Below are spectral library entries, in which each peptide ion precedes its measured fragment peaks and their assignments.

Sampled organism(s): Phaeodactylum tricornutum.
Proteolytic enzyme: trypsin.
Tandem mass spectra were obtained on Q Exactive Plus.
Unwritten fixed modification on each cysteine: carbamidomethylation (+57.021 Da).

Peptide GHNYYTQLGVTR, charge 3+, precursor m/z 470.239
101.071   0.26 Imm-Q
102.055   0.20
110.071   0.19 Imm-H
115.086   0.10
120.080   0.38
129.065   0.09
129.102   0.38
130.086   0.14
136.075   0.93 Imm-Y
141.102   0.09
143.117   0.11
147.112   0.15
158.091   0.10 y1-NH3
159.112   0.16
169.096   0.08
171.148   0.25
175.118   0.46 y1
183.112   0.14 internal VT-H2O
185.164   0.10
186.123   0.15
195.088   0.23 b2
197.128   0.10
199.143   0.08
201.122   0.21 internal VT
226.117   0.11
258.156   0.11 y2-H2O
259.138   0.17 y2-NH3
276.166   0.12 y2
304.133   0.08
309.129   0.25 b3
375.234   0.08 y3
432.254   1.00 y4
444.195   0.09 a4
472.191   0.21 b4
488.246   0.15
545.338   0.47 y5
635.252   0.10 b5
656.376   0.14 y6-NH3
673.398   0.09 y6
718.289   0.08 b6-H2O
ID confidence: confident

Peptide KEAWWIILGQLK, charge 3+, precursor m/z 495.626
120.081   0.22
129.102   0.41 y1-H2O
130.065   0.52
130.086   0.12 y1-NH3
132.080   0.13
147.112   0.26 y1
159.091   0.56 Imm-W
169.060   0.09
186.087   0.45 internal GQ
187.086   0.21
199.180   0.33 internal II-CO
227.174   0.27 internal II
240.134   0.08 b2-H2O
242.185   0.10 y2-H2O
258.122   0.09 internal AW
258.144   0.11 b2
260.196   0.38 y2
270.159   0.11
271.122   0.10
299.170   0.60 internal LGQ
301.222   0.11
311.173   0.10 b3-H2O
323.190   0.10
328.662   0.11
329.185   0.11 b3
337.176   0.19
371.229   0.10 y3-NH3
373.164   0.14 internal WW
384.260   0.09
412.255   0.24 internal ILGQ
444.207   0.18
445.276   0.90 y4
515.261   0.18 b4
558.360   1.00 y5
671.444   0.72 y6
673.347   0.18 a5
683.324   0.08 b5-H2O
701.340   0.60 b5
786.427   0.10 a6
814.424   0.28 b6
ID confidence: confident

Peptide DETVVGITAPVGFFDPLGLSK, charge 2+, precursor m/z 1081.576
171.112   0.04 internal GI
173.128   0.04 internal TV-CO
175.119   0.04
197.128   0.04 internal PV
201.123   0.07 internal TV
211.144   0.04 internal PL
217.081   0.07 a2
234.144   0.09 y2
245.075   0.19 b2
254.150   0.04 internal PVG
268.165   0.08 internal APV
312.155   0.04
328.113   0.48 b3-H2O
339.202   0.04
346.123   0.31 b3
353.217   0.04
401.166   0.08
404.249   0.10 y4
427.181   0.48 b4-H2O
445.191   0.20 b4
484.201   0.04
520.300   0.04
544.258   0.04 b5
581.256   0.08
583.272   0.10 b6-H2O
596.376   0.04 y6-H2O
597.282   0.07
601.284   0.13 b6
614.385   1.00 y6
663.311   0.19 internal PVGFFD
698.336   0.04
729.412   0.10 y7
876.478   0.09 y8
1043.552   0.04
1276.694   0.53 y12
1347.725   0.14 y13
1360.653   0.04
1448.776   0.26 y14
1618.877   0.14 y16
1717.948   0.04 y17
ID confidence: confident

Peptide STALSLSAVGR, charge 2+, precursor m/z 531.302
74.061   0.14 Imm-T
84.045   0.15
84.081   0.29
86.097   1.00 Imm-L/I
101.071   0.09
102.055   0.09
110.072   0.15
116.071   0.11
120.081   0.65
129.102   0.41
130.086   0.10
136.076   0.23
143.081   0.09
143.118   0.14 internal AV-CO
147.113   0.14
157.133   0.12
159.112   0.11
161.092   0.10 a2
169.097   0.08
171.076   0.30 b2-H2O
171.112   0.10 internal AV
173.128   0.07 internal LS-CO
175.119   0.26 y1
181.097   0.08
187.108   0.08
189.087   0.09 b2
191.118   0.24
201.123   0.12 internal LS
219.113   0.09
242.113   0.39 b3-H2O
260.124   0.12 b3
288.203   0.10
402.246   0.07 y4
489.277   0.19 y5
587.809   0.07
602.362   0.14 y6
689.392   0.45 y7
747.396   0.08
802.476   0.15 y8
873.512   0.11 y9
ID confidence: confident

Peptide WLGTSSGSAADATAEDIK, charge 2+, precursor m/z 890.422
129.102   0.24 y1-H2O
130.065   0.18
136.075   0.17
147.112   0.22 y1
159.077   0.07 internal GT
159.091   0.27 Imm-W
175.118   0.21
187.086   0.14
200.143   0.17
216.096   0.07 internal GSA
216.115   0.07
229.154   0.08
244.108   0.14
255.148   0.33
260.196   0.16 y2
272.175   0.77 a2
300.170   0.16 b2
327.129   0.20
386.213   1.00
485.282   0.17
506.281   0.46
575.301   0.18 y5
676.355   0.12 y6
747.384   0.19 y7
758.397   0.20
862.414   0.14 y8
872.437   0.07
933.448   0.20 y9
971.511   0.14
1004.474   0.08
1091.516   0.15 y11
1100.547   0.19
1108.548   0.13
1148.546   0.19 y12
1171.592   0.18
1235.576   0.17 y13
1272.643   0.26
1322.601   0.08 y14
1480.671   0.25 y16
1481.714   0.07
ID confidence: confident